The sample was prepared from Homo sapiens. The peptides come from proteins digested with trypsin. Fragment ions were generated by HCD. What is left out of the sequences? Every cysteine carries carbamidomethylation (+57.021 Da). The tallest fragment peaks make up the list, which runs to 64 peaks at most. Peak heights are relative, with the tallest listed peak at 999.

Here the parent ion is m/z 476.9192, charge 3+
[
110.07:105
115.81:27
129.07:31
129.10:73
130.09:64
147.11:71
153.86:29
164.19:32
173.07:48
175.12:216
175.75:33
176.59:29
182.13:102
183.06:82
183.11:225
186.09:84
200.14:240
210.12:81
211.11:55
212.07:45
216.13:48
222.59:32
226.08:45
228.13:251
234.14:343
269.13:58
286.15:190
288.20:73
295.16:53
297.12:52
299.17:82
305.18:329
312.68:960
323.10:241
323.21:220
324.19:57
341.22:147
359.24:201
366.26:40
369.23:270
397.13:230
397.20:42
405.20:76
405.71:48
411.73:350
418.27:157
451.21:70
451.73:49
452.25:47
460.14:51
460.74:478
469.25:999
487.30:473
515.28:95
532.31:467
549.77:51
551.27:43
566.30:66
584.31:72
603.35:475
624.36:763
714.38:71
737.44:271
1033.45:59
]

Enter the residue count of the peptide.
The peptide has 13 residues.

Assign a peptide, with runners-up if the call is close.
1. QVLENNQANLASK: high, 99%

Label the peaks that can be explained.
y1-H2O: 129.10
y1-NH3: 130.09
y1: 147.11
a2: 200.14
b2-H2O: 210.12
b2-NH3: 211.11
y2-H2O: 216.13
b2: 228.13
y2: 234.14
ANL internal: 299.17
y3: 305.18
b3-H2O: 323.21
b3-NH3: 324.19
b3: 341.22
y4: 418.27
b4-H2O: 452.25
y5-NH3: 515.28
y5: 532.31
b5-H2O: 566.30
b5: 584.31
y6: 603.35
y7-NH3: 714.38

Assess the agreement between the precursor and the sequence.
Error in ppm: -0.8 (calculated m/z 476.9196).

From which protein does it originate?
Zinc finger E-box-binding homeobox 1 (ZEB1, P37275), residues 427 to 439.

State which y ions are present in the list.
y1, y2, y3, y4, y5 and y6.

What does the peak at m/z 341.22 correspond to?
The identity of the m/z 341.22 peak is b3: the first 3 residues (QVL), charge 1+.